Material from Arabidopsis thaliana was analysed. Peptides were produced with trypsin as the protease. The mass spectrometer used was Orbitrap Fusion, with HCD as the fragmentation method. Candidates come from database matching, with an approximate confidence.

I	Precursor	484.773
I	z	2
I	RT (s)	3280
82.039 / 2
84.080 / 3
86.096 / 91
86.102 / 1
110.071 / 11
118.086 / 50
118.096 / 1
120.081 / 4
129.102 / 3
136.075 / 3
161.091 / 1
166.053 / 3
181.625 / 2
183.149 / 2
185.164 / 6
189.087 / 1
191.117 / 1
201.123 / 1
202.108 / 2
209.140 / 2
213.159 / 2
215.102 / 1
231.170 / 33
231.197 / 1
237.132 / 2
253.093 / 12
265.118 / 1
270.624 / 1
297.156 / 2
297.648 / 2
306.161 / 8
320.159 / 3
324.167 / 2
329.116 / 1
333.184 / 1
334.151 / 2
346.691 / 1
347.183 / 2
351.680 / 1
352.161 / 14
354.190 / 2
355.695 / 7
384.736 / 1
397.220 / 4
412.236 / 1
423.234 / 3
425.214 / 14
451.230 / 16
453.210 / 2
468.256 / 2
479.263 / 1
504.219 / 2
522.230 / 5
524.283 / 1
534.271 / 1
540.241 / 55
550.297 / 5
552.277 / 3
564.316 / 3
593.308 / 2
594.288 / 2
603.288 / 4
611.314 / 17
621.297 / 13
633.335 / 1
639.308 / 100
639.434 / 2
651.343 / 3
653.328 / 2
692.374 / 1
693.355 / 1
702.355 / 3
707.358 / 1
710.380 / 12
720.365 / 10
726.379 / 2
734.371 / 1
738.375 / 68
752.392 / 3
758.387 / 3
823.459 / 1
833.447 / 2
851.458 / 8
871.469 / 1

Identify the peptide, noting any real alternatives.
STVHDVVLV, confident

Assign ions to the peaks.
y1	118.086
y2	231.170
b2	189.087
b4	425.214
b5	540.241
b5++	270.624
b6	639.308
b6++	320.159
b7	738.375
b8	851.458
y2-H2O	213.159
b5-H2O	522.230
b6-H2O	621.297
b7-H2O	720.365
b8-H2O	833.447
a2	161.091
a4	397.220
a6	611.314
a7	710.380
int. TV	201.123
int. VH-CO	209.140
int. DV	215.102
int. VH	237.132
int. HD	253.093
int. VHD	352.161
int. VHDV	451.230
int. TVHD	453.210
L/I immonium	86.096
H immonium	110.071

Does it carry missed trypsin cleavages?
No missed cleavages.

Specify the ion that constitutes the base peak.
That's b6 at m/z 639.308, in other words the first 6 residues (STVHDV), charge 1+.

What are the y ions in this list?
y1 and y2.